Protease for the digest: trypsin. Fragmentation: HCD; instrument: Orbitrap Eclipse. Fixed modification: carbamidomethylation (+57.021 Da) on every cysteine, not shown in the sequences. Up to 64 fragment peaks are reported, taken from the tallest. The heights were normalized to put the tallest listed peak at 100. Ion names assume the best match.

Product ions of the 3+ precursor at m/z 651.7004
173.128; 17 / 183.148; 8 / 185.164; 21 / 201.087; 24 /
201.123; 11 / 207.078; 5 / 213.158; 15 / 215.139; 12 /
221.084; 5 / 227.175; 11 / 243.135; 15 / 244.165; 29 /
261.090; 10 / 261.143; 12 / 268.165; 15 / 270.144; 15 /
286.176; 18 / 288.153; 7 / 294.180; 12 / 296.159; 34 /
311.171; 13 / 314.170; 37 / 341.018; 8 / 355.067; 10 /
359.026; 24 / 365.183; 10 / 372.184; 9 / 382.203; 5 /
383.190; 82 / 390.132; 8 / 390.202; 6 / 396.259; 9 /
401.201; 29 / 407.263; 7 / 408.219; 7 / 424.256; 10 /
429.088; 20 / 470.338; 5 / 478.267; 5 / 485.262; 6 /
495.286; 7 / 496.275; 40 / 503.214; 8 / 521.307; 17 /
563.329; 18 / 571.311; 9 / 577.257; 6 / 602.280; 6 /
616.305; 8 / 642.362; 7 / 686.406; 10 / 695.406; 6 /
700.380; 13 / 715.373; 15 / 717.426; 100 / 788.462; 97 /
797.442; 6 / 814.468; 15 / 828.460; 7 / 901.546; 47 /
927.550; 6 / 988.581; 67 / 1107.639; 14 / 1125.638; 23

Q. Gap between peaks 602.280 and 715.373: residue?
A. With a residue mass of 113.084, leucine or isoleucine (L/I) matches the gap of 113.093.

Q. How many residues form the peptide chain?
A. 17 residues long.

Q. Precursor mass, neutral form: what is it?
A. The m/z less the proton mass (1.00728), all multiplied by 3, is 1952.079 Da.

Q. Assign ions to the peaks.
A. 244.165 -> y2 +PK, 470.338 -> y4 +LL, 686.406 -> y6 +TD, 814.468 -> y7 +Q, 927.550 -> y8 +L, 1125.638 -> y10 +PT, 563.329 -> y10++, 213.158 -> b2 +LV, 602.280 -> b5 +MEE, 715.373 -> b6 +L, 828.460 -> b7 +L, 797.442 -> y7-NH3, 1107.639 -> y10-H2O, 185.164 -> a2

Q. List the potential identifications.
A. LVMEELLPTLQTDLLPK
Match confidence: 99%

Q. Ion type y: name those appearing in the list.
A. y2, y4, y6, y7, y8 and y10.